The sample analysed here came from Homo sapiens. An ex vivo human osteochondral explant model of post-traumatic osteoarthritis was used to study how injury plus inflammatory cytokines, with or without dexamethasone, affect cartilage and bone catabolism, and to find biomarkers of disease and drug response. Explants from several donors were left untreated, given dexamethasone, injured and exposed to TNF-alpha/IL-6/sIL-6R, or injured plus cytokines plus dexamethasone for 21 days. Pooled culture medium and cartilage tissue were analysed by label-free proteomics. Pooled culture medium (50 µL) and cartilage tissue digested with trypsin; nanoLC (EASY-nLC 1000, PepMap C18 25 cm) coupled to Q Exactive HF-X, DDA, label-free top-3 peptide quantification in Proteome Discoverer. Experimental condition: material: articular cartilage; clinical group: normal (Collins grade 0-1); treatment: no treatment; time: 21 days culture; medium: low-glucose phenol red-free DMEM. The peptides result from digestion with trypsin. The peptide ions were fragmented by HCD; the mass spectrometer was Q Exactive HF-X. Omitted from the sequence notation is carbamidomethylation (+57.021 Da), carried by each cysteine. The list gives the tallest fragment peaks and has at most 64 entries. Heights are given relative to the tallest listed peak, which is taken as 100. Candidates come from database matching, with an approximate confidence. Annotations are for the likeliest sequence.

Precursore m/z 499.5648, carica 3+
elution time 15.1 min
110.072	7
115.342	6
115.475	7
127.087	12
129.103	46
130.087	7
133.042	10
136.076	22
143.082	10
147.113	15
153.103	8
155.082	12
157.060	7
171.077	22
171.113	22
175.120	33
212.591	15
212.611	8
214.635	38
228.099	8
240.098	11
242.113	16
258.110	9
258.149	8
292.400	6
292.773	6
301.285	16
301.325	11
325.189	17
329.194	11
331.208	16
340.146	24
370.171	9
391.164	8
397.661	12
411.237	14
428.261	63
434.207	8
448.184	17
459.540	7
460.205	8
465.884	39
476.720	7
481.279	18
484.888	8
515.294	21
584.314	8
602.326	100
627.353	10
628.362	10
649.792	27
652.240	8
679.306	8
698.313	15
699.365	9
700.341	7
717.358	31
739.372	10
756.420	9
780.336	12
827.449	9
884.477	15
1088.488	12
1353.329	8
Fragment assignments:
602.326,y6
428.261,y4
465.884,y13+++
214.635,y4++
175.120,y1
717.358,y7
649.792,y12++
171.113,a2
515.294,y5
448.184,b8++
242.113,int. SPG
331.208,y3
698.313,y13++
411.237,y4-NH3
127.087,int. PG-CO
155.082,int. PG
780.336,b7
133.042,immonium C(cam)
827.449,y8-H2O
652.240,b6
258.149,y5++
584.314,y6-H2O
Sequence: TPCVGDKDSSPGVR + a sodium ion in place of a proton (+21.982 Da) (site open) (prob. 90%)
Protein: Aggrecan core protein (ACAN, P16112); Organism: Homo sapiens